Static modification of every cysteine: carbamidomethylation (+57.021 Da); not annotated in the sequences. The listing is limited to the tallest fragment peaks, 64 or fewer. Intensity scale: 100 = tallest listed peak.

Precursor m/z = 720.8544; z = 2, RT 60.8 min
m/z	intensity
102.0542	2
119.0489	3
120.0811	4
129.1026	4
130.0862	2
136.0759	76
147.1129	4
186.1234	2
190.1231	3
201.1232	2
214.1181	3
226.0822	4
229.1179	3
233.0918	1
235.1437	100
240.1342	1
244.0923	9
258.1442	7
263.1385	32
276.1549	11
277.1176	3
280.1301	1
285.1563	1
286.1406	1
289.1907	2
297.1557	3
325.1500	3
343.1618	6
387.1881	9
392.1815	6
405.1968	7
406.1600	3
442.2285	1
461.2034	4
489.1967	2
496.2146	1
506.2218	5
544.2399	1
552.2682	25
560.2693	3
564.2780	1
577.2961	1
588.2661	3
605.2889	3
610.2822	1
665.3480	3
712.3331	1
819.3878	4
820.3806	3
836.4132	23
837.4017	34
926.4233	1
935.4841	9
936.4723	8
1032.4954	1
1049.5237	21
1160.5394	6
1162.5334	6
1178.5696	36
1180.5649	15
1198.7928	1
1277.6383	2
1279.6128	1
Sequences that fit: {"YVENVNGIFEEK": "firm"}
Chemical formula: C65H97N15O22; Calculated monoisotopic mass: 1439.6933 Da; Mass error: +0.7 ppm; Backbone bonds with an ion: 10 of 11; Protein: Male fertility factor kl3 (kl-3, A8Y5B7); Location: 89-100; Species: Drosophila melanogaster; Measured neutral mass: 1439.694 Da
Peaks accounted for: a2 235.1437; immonium Y 136.0759; y10 1178.5696; b2 263.1385; y4 552.2682; y7 836.4132; y9 1049.5237; y2 276.1549; y8 935.4841; internal EN 244.0923; y3-H2O 387.1881; y2-H2O 258.1442; y3 405.1968; b3 392.1815; internal VEN 343.1618; b4 506.2218; internal EN-H2O 226.0822; y7-NH3 819.3878; y1 147.1129; immonium F 120.0811; y1-H2O 129.1026; y5 665.3480; internal FE 277.1176; internal FEE 406.1600; internal VE 229.1179; internal VEN-H2O 325.1500; internal NV 214.1181; b5-NH3 588.2661; b5 605.2889; b4-NH3 489.1967; internal NV-CO 186.1234; immonium E 102.0542; y1-NH3 130.0862; internal VE-CO 201.1232; y11 1277.6383; y9-NH3 1032.4954; precursor-NH3++ 712.3331; internal NGI 285.1563; a5 577.2961; internal VENV 442.2285

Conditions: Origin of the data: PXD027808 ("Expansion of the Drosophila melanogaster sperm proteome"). The sample originates from Drosophila melanogaster. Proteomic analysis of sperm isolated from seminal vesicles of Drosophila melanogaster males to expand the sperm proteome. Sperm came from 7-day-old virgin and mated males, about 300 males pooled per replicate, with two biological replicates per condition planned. Sample conditions: strain: w1118; material: sperm from seminal vesicles; time: 7 days old; medium: cornmeal medium. Proteolytic enzyme: trypsin. The experiment used Q Exactive as its mass spectrometer.